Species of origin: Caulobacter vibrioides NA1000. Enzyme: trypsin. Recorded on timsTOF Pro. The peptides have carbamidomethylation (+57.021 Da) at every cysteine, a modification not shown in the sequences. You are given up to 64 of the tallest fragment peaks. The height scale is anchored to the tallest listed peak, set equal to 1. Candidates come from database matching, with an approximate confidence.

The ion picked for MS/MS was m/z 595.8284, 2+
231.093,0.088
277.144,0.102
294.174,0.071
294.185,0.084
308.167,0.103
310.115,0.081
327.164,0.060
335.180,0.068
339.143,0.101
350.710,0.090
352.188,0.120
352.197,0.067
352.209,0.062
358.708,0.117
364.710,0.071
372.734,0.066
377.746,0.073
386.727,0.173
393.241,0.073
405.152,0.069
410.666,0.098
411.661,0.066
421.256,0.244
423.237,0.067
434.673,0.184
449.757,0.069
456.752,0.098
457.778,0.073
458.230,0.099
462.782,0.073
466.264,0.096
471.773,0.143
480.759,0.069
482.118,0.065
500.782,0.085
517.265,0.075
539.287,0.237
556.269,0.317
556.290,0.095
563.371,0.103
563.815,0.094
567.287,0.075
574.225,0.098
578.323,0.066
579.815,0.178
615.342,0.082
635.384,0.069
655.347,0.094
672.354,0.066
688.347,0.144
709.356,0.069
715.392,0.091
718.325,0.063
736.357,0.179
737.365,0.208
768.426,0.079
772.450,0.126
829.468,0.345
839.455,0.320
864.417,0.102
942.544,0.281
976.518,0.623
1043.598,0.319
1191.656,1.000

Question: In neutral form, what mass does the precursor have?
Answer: Taking the proton mass 1.00728 off the m/z and then multiplying by 2 gives 1189.642 Da.

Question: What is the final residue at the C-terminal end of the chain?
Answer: E = glutamate.

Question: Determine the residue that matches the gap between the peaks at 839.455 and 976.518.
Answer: Gap: 137.063 | Match: histidine (H) | Residue mass: 137.059

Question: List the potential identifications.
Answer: LTHALVHGITE, 99%

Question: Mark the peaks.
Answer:
m/z 352.197: b3
m/z 386.727: b7(2+)
m/z 421.256: int(HALV)
m/z 423.237: b4
m/z 462.782: b9-H2O(2+)
m/z 471.773: b9(2+)
m/z 539.287: y10(2+)
m/z 556.269: y5
m/z 635.384: b6
m/z 655.347: y6
m/z 768.426: y7
m/z 772.450: b7
m/z 829.468: b8
m/z 839.455: y8
m/z 942.544: b9
m/z 976.518: y9
m/z 1043.598: b10

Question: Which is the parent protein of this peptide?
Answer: Methionine synthase (CCNA_02221, A0A0H3CA50), residues 319 to 329.

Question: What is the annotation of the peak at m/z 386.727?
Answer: m/z 386.727 represents b7(2+), namely the first 7 residues (LTHALVH), charge 2+.